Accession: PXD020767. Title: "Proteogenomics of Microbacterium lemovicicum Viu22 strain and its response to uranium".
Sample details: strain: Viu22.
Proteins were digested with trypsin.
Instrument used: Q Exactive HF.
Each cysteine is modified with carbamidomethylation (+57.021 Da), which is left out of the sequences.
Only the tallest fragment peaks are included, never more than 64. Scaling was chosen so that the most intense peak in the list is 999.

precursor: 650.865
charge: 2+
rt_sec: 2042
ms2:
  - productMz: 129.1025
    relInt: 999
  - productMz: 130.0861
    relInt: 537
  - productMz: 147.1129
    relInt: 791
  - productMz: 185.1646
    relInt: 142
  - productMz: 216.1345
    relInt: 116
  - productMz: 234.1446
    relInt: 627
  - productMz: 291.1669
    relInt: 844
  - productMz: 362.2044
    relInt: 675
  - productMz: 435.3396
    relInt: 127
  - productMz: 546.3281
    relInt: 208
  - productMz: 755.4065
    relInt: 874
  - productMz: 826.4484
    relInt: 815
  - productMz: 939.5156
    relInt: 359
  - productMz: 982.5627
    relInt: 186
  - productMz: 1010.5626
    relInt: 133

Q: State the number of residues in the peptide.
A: Its length is 13 residues.

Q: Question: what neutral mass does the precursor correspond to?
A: Applying (m/z − 1.00728) × 2 yields 1299.715 Da.

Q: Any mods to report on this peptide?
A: No, none.

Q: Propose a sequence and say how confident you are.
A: LVRAEADALAGSK
P(correct): 0.99

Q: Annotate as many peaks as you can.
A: y1-H2O (129.1025); b7 (755.4065); y3 (291.1669); b8 (826.4484); y1 (147.1129); y4 (362.2044); y2 (234.1446); y1-NH3 (130.0861); b9 (939.5156); y6 (546.3281); a2 (185.1646); b10 (1010.5626); y2-H2O (216.1345)

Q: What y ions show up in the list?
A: y1, y2, y3, y4 and y6.